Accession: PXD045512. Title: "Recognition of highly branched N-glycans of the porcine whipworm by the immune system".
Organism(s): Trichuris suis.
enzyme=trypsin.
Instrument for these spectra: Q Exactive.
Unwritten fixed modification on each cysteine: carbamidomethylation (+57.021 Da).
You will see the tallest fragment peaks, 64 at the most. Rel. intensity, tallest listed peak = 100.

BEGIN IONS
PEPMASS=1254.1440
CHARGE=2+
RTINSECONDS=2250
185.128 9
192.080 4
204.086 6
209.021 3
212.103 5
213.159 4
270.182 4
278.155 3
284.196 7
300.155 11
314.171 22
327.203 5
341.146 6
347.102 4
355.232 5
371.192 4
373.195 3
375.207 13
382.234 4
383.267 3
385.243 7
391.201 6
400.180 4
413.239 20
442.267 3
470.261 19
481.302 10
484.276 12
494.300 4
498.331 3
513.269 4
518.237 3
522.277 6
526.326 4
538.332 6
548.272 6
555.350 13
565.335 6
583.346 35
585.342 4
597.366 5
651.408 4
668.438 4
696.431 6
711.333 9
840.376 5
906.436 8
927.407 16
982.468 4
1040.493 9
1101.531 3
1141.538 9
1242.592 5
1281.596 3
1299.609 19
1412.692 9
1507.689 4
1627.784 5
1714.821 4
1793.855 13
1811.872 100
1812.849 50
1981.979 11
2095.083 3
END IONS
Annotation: {"b2": 185.128, "internal-VI": 213.159, "internal-VIG": 270.182, "internal-IGI": 284.196, "internal-AEV": 300.155, "b3": 314.171, "internal-VIGI": 383.267, "a4": 385.243, "b4": 413.239, "a5": 498.331, "internal-PSSQL": 513.269, "b5": 526.326, "y5": 548.272, "a6": 555.350, "b6-H2O": 565.335, "b6": 583.346, "a7": 668.438, "b7": 696.431, "y6": 711.333, "y7": 840.376, "y17++": 906.436, "y8": 927.407, "y9": 1040.493, "y10": 1141.538, "y11": 1242.592, "y12-H2O": 1281.596, "y12": 1299.609, "y13": 1412.692, "y15": 1627.784, "y16": 1714.821, "y17-H2O": 1793.855, "y17": 1811.872, "y19": 1981.979}
Top hit: LAEVIGIPSSQLGTTLSEYNEASK - 99%
Chemical formula: C109H179N27O40; Monoisotopic mass: 2506.2803 Da; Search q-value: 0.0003